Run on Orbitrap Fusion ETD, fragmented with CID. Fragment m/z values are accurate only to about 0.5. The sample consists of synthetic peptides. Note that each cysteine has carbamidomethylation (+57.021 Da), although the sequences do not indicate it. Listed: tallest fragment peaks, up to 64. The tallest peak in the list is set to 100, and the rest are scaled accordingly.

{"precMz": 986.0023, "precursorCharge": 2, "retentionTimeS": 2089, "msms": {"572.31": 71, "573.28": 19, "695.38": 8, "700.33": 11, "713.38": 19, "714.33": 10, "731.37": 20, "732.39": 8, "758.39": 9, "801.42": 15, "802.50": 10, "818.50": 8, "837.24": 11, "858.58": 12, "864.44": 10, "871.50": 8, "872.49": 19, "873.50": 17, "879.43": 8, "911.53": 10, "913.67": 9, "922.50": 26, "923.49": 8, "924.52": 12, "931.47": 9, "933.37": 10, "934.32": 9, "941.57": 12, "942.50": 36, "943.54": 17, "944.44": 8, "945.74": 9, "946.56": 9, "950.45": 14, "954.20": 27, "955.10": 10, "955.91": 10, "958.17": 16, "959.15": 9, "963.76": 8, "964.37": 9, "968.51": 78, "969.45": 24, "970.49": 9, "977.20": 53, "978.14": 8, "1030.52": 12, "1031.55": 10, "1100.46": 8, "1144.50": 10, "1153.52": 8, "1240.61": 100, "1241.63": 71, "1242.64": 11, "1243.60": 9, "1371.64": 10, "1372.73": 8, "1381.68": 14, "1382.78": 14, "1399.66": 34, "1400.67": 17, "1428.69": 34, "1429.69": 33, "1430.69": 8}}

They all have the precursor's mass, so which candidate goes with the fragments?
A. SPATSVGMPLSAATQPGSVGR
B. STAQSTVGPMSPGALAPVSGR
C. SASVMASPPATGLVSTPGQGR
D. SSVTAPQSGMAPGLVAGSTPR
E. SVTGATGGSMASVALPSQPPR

The answer is A, SPATSVGMPLSAATQPGSVGR.

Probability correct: 99%
Assigned peaks: y6 (572.31), y7 +Q (700.33), y8 +T (801.42), y9 +A (872.49), y11 +SA (1030.52), y13 +PL (1240.61), y14 +M (1371.64), y15 +G (1428.69), y18(2+) +TSV (858.58), y20(2+) +PA (942.50), b8 (731.37), b10 +PL (941.57), b15 (1399.66), b8-H2O (713.38), b13-NH3 (1153.52), b15-H2O (1381.68), precursor-H2O(2+) (977.20), y6 M+1 (573.28), b8-H2O M+1 (714.33), b8 M+1 (732.39), y8 M+1 (802.50), y13 M+1 (1241.63), y14 M+1 (1372.73), b15 M+1 (1400.67), y15 M+1 (1429.69)